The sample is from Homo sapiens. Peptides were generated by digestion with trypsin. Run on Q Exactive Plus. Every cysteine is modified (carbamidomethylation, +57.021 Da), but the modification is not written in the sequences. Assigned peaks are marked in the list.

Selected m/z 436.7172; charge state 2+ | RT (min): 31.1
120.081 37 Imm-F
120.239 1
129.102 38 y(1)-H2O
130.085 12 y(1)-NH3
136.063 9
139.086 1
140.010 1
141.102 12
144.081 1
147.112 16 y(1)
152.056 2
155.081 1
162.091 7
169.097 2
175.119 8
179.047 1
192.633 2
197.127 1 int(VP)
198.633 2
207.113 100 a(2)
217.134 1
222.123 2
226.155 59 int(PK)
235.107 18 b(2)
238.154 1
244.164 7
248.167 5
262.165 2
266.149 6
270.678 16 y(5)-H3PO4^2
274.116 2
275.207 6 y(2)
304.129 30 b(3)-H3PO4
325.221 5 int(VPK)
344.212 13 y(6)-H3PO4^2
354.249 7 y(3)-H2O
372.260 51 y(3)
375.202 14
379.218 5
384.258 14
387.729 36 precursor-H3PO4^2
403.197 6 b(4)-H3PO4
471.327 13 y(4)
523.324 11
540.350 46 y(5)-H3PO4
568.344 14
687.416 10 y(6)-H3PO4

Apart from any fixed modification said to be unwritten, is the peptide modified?
Yes, the peptide has phosphorylation on S3.

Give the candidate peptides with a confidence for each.
* SFS[Phospho]VPKK (high)

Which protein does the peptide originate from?
Protein furry homolog (FRY, Q5TBA9), residues 1981 to 1987.

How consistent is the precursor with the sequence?
Expected m/z 436.7175; deviation -0.7 ppm.